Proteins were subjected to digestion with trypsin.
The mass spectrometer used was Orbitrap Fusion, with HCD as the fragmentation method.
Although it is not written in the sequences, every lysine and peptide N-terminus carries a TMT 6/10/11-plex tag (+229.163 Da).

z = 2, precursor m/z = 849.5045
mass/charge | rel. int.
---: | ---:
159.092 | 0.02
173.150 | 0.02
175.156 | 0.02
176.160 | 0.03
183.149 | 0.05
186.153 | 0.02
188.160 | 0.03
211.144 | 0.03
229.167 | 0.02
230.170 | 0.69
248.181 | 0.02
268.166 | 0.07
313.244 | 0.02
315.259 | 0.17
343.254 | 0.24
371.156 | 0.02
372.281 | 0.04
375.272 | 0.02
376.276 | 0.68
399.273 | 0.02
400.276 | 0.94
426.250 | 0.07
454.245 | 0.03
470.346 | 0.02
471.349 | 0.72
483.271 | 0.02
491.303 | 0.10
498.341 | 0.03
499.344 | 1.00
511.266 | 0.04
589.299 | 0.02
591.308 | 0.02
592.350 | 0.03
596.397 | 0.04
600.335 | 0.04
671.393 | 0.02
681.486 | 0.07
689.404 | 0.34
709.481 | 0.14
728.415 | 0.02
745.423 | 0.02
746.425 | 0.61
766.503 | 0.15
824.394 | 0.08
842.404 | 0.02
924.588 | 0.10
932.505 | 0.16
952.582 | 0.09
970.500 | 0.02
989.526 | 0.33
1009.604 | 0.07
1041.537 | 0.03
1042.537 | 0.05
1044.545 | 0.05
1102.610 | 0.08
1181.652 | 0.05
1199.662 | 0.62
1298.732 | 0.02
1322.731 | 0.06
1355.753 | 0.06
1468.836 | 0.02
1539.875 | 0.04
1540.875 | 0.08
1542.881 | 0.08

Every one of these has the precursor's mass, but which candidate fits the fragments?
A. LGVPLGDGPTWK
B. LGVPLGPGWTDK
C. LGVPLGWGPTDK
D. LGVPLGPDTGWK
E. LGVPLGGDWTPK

The answer is LGVPLGWGPTDK, option C. b and y ions matched in the spectrum: 15 for A, 17 for B, 21 for C, 15 for D and 15 for E.

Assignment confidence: 99%
Explained peaks: 159.092 immonium W, 183.149 int PL-CO, 211.144 int PL, 230.170 tag ion, 268.166 int PLG, 315.259 a_1, 343.254 b_1, 371.156 int GPTD, 372.281 a_2, 376.276 y_1, 400.276 b_2, 454.245 int PLGW, 471.349 a_3, 491.303 y_2, 499.344 b_3, 511.266 int PLGWG, 592.350 y_3, 596.397 b_4, 600.335 y_9^2, 671.393 y_4-H2O, 681.486 a_5, 689.404 y_4, 709.481 b_5, 728.415 y_5-H2O, 746.425 y_5, 766.503 b_6, 924.588 a_7, 932.505 y_6, 952.582 b_7, 989.526 y_7, 1009.604 b_8, 1102.610 y_8, 1181.652 y_9-H2O, 1199.662 y_9, 1298.732 y_10, 1322.731 b_11, 1355.753 y_11